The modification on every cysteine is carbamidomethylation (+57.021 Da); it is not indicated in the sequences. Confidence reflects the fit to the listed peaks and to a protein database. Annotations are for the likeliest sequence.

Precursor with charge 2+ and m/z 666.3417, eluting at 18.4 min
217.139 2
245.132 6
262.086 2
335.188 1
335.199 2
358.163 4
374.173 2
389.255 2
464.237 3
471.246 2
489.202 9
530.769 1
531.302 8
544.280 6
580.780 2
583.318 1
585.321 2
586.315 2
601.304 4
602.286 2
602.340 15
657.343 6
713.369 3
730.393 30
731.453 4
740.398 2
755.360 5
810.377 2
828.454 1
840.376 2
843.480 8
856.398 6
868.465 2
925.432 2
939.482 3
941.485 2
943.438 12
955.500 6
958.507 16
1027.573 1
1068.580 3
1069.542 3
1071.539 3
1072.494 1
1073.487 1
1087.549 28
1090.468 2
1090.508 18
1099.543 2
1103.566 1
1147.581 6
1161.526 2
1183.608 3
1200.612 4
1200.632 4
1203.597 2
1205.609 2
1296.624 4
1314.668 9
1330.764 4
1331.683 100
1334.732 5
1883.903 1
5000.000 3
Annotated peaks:
p	1331.683
y6	730.393
y9	1087.549
y8	958.507
y5	602.340
b4	489.202
y4	531.302
y7	843.480
b2	245.132
p-H2O(2+)	657.343
y9(2+)	544.280
internal LED	358.163
y10	1200.632
y6-NH3	713.369
y10-NH3	1183.608
y9-H2O	1069.542
b3	374.173
a2	217.139
y8-NH3	941.485
y8-NH3(2+)	471.246
b5	602.286
Proposed sequence: MLEDIQANNKR [near certain, 99%]
Molecular formula: C54H94N18O19S | Mass error: +1.9 ppm | Bonds covered: 7 of 10 | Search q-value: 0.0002 | Precursor neutral mass: 1330.669 Da | Residues the ladder does not order: N8-R11

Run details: The sample comes from Adineta vaga. Conditions of this sample: material: whole animal soluble protein extract. enzyme=trypsin. Run on timsTOF Pro.